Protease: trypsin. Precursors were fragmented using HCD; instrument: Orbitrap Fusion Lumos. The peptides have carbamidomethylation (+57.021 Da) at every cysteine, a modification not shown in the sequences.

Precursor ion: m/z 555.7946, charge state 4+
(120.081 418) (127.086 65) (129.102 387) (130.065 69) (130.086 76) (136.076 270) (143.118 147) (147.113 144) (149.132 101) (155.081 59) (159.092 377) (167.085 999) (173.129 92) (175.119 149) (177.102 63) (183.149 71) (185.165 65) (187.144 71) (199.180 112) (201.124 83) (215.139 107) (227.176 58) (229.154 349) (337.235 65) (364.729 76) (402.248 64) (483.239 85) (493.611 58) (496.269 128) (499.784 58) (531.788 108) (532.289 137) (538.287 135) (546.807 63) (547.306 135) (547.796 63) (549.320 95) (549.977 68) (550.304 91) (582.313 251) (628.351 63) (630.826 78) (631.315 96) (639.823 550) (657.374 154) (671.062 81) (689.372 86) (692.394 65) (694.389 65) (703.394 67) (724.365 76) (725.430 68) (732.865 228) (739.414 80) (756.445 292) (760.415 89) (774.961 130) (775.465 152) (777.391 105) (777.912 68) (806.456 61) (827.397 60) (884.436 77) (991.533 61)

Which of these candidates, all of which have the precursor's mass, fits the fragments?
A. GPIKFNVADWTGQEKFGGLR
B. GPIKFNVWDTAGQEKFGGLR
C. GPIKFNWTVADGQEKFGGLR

Option B. Ion types: b and y; matched: 12 for A, 14 for B and 9 for C.

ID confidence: 0.99
Peak assignments: y1 175.119, y4 402.248, y5 549.320, y7 806.456, y9 991.533, y9++ 496.269, y10++ 531.788, y11++ 582.313, y12++ 639.823, y13++ 732.865, y18+++ 689.372, b2 155.081, b6 657.374, b7 756.445, y5-NH3 532.289, y12-H2O++ 630.826, y12-NH3++ 631.315, y13-NH3++ 724.365, b7-NH3 739.414, a2 127.086, Imm-F 120.081, Imm-W 159.092